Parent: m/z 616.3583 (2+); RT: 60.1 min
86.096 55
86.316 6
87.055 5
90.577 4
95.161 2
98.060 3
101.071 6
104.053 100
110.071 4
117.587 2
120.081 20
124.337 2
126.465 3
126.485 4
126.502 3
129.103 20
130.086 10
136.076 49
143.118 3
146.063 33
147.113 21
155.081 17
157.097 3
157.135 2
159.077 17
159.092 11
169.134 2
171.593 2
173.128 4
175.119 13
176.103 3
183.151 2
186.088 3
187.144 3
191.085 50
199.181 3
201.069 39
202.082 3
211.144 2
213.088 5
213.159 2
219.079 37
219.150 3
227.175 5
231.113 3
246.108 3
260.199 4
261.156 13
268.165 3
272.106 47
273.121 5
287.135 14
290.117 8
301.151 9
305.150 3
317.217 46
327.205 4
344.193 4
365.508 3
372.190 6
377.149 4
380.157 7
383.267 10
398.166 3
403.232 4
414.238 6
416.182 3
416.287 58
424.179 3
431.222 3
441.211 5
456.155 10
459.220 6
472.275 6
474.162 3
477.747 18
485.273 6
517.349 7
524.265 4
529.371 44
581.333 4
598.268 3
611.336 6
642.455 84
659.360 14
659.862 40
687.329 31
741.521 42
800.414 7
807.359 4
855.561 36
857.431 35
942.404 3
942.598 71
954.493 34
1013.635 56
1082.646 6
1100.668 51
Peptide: MSASNVLIVGLK, probability 99%
Mods: none
Formula: C54H98N14O16S
Monoisotopic mass: 1230.7006 Da
Intensity explained: 64%
Cleavages seen: 11 of 11
Neutral mass: 1230.702 Da
Fragment ions: [(86.096, "imm(L/I)"), (87.055, "imm(N)"), (104.053, "imm(M)"), (129.103, "y1-H2O"), (130.086, "y1-NH3"), (147.113, "y1"), (157.097, "internal VG"), (159.077, "internal SA"), (191.085, "a2"), (199.181, "internal LI-CO"), (201.069, "b2-H2O"), (202.082, "internal SN"), (213.159, "internal VL"), (219.079, "b2"), (227.175, "internal LI"), (246.108, "internal SAS"), (260.199, "y2"), (272.106, "b3-H2O"), (273.121, "internal ASN"), (290.117, "b3"), (301.151, "internal SNV"), (317.217, "y3"), (327.205, "internal NVL"), (372.190, "internal ASNV"), (377.149, "b4"), (383.267, "internal LIVG"), (416.287, "y4"), (474.162, "b5-NH3"), (529.371, "y5"), (642.455, "y6"), (741.521, "y7"), (855.561, "y8"), (942.598, "y9"), (1013.635, "y10"), (1100.668, "y11")]

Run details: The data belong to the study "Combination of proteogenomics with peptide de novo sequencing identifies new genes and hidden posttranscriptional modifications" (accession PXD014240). organism=Sordaria macrospora. Experimental condition: strain: R19027 (wild type); genotype: wild type; genome: PRJNA391581; material: mycelium; time: 7 days; medium: BMM liquid medium; method: trypsin digestion, pH 8. Digested with trypsin.